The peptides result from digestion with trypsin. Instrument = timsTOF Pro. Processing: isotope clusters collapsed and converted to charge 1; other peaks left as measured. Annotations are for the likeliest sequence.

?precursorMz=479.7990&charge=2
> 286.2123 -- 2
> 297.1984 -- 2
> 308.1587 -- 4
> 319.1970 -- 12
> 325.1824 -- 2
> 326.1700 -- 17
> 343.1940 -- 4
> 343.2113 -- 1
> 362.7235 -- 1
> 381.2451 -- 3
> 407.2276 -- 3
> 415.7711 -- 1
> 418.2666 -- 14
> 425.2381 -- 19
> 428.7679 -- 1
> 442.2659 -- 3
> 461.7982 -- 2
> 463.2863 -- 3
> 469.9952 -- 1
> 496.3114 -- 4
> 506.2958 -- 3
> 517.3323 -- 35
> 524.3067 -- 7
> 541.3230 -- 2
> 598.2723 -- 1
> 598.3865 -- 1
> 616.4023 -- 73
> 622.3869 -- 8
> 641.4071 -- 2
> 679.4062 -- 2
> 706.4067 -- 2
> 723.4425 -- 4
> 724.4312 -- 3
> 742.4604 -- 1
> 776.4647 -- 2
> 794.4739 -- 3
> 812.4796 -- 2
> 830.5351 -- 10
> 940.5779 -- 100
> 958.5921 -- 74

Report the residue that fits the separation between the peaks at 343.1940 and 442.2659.
The spacing of 99.0719 matches valine (V), whose residue mass is 99.0684.

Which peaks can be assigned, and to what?
y_3 (319.20); y_4 (418.27); y_5 (517.33); y_6 (616.40); y_7 (830.54); y_7²⁺ (415.77); b_2 (343.19); b_3 (442.27); b_7 (812.48); y_6-H2O (598.39); b_2-H2O (325.18); b_2-NH3 (326.17); b_3-NH3 (425.24); b_4-NH3 (524.31); b_5-H2O (622.39); b_6-H2O (723.44); b_6-NH3 (724.43); b_7-H2O (794.47); p (958.59)

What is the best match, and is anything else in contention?
QK[hydroxyisobutyryl]VVVTAK (confidence 90%)

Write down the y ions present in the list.
y3, y4, y5, y6 and y7.

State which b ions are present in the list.
b2, b3 and b7.

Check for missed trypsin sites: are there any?
No missed cleavages.